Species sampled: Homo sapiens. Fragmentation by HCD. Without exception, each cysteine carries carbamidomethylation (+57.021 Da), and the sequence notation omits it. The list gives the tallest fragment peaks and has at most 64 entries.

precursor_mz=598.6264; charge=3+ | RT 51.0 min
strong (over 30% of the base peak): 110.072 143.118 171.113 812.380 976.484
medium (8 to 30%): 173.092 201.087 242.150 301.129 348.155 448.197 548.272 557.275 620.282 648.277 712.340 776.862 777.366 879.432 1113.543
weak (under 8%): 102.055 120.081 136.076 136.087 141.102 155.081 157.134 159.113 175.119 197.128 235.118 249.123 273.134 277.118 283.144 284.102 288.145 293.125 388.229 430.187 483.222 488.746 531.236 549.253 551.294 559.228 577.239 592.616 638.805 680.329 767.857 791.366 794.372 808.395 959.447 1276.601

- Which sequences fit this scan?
  GLAEFYHPAQEYNVR 99%

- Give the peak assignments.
  * 175.119 = y1
* 388.229 = y3
* 551.294 = y4
* 680.329 = y5
* 808.395 = y6
* 879.432 = y7
* 976.484 = y8
* 488.746 = y8^2
* 1113.543 = y9
* 557.275 = y9^2
* 1276.601 = y10
* 638.805 = y10^2
* 712.340 = y11^2
* 776.862 = y12^2
* 812.380 = y13^2
* 171.113 = b2
* 242.150 = b3
* 791.366 = y6-NH3
* 548.272 = y9-H2O^2
* 767.857 = y12-H2O^2
* 549.253 = b10-NH3^2
* 143.118 = a2
* 592.616 = precursor-H2O^3
* 173.092 = internal AE-CO
* 201.087 = internal AE
* 235.118 = internal HP
* 249.123 = internal EF-CO
* 273.134 = internal YH-CO
* 277.118 = internal EF
* 301.129 = internal YH
* 348.155 = internal AEF
* 448.197 = internal FYH
* 577.239 = internal EFYH
* 102.055 = E immonium
* 110.072 = H immonium
* 120.081 = F immonium
* 136.076 = Y immonium
* 777.366 = y12^2 M+1

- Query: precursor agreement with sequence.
  m/z (calc) = 598.6250; error = +2.3 ppm.